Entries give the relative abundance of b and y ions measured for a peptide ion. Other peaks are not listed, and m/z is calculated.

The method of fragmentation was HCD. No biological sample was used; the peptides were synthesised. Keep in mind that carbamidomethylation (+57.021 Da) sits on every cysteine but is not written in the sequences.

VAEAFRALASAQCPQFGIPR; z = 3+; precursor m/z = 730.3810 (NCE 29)
(171.113 22) [b2]
(175.119 11) [y1]
(272.172 37) [y2]
(300.155 6) [b3]
(385.256 5) [y3]
(407.732 35) [y7^2]
(442.277 18) [y4]
(465.264 2) [b9^2]
(487.747 14) [y8^2]
(508.780 4) [b10^2]
(518.261 2) [b5]
(544.298 4) [b11^2]
(589.346 21) [y5]
(608.328 4) [b12^2]
(666.330 3) [y12^2]
(674.362 5) [b6]
(688.343 13) [b13^2]
(717.404 12) [y6]
(745.399 6) [b7]
(800.899 4) [b15^2]
(814.457 100) [y7]
(836.441 3) [y15^2]
(858.483 15) [b8]
(902.944 4) [b17^2]
(909.975 12) [y16^2]
(929.520 19) [b9]
(945.494 6) [y17^2]
(959.486 4) [b18^2]
(974.488 32) [y8]
(1010.015 19) [y18^2]
(1016.552 10) [b10]
(1045.534 10) [y19^2]
(1087.589 17) [b11]
(1102.546 8) [y9]
(1173.583 6) [y10]
(1215.648 19) [b12]
(1375.679 11) [b13]

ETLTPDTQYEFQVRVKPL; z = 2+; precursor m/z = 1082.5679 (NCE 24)
(229.155 24) [y2]
(231.098 6) [b2]
(344.182 15) [b3]
(357.250 10) [y3]
(445.229 28) [b4]
(456.318 3) [y4]
(612.419 12) [y5]
(657.309 5) [b6]
(711.488 6) [y6]
(754.417 11) [y12^2]
(839.546 7) [y7]
(860.457 100) [y14^2]
(886.415 3) [b8]
(904.447 8) [b15^2]
(910.981 43) [y15^2]
(967.523 17) [y16^2]
(968.494 40) [b16^2]
(986.615 11) [y8]
(1017.021 8) [b17^2]
(1018.047 8) [y17^2]
(1049.479 3) [b9]
(1115.657 12) [y9]
(1178.521 4) [b10]
(1278.720 13) [y10]
(1406.779 7) [y11]
(1507.827 11) [y12]
(1719.906 44) [y14]
(1807.886 3) [b15]
(1820.954 3) [y15]
(1935.981 5) [b16]

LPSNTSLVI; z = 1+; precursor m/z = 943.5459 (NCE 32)
(211.144 24) [b2]
(231.170 5) [y2]
(298.176 15) [b3]
(412.219 42) [b4]
(513.267 48) [b5]
(600.299 100) [b6]
(713.383 58) [b7]
(812.451 62) [b8]
(830.462 21) [y8]

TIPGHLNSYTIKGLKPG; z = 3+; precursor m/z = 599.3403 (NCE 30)
(173.092 100) [y2]
(215.139 22) [b2]
(300.197 6) [y6^2]
(301.187 6) [y3]
(369.213 3) [b4]
(471.293 9) [y5]
(589.332 6) [y11^2]
(645.874 6) [y12^2]
(714.404 8) [y13^2]
(742.915 10) [y14^2]
(791.441 66) [y15^2]
(983.495 5) [b9]
(1177.658 3) [y11]

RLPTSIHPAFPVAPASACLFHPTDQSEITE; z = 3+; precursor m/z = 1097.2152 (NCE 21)
(249.108 31) [y2]
(362.192 8) [y3]
(487.283 10) [b9^2]
(560.817 51) [b10^2]
(609.343 6) [b11^2]
(658.877 33) [b12^2]
(694.396 100) [b13^2]
(778.441 11) [b15^2]
(805.468 24) [b7]
(821.957 13) [b16^2]
(857.475 10) [b17^2]
(937.491 9) [b18^2]
(951.931 24) [y17^2]
(987.449 7) [y18^2]
(994.033 17) [b19^2]
(1019.453 23) [y9]
(1067.567 23) [b20^2]
(1085.510 40) [y20^2]
(1120.626 14) [b10]
(1136.096 31) [b21^2]
(1156.512 13) [y10]
(1159.044 14) [y21^2]
(1243.089 13) [y23^2]
(1292.660 11) [b24^2]
(1356.689 6) [b25^2]
(1387.784 8) [b13]
(1416.664 6) [y12]
(1464.727 37) [b27^2]
(1521.269 29) [b28^2]
(1902.854 15) [y17]

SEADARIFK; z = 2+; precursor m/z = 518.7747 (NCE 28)
(147.113 25) [y1]
(217.082 67) [b2]
(288.119 7) [b3]
(294.181 12) [y2]
(315.646 1) [b6^2]
(317.705 5) [y5^2]
(372.188 3) [b7^2]
(375.219 3) [y6^2]
(403.146 6) [b4]
(407.265 2) [y3]
(410.737 31) [y7^2]
(475.259 19) [y8^2]
(563.366 4) [y4]
(630.284 9) [b6]
(634.404 39) [y5]
(743.368 17) [b7]
(749.430 39) [y6]
(820.468 100) [y7]
(890.437 26) [b8]
(949.510 4) [y8]

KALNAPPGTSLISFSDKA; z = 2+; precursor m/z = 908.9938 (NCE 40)
(200.139 45) [b2]
(218.150 100) [y2]
(313.223 88) [b3]
(333.177 42) [y3]
(420.209 60) [y4]
(427.266 19) [b4]
(498.303 65) [b5]
(567.277 31) [y5]
(595.356 14) [b6]
(654.309 82) [y6]
(767.393 28) [y7]
(880.477 14) [y8]
(937.510 28) [b10]
(967.509 11) [y9]
(1050.594 19) [b11]
(1125.579 13) [y11]
(1222.631 31) [y12]
(1319.684 38) [y13]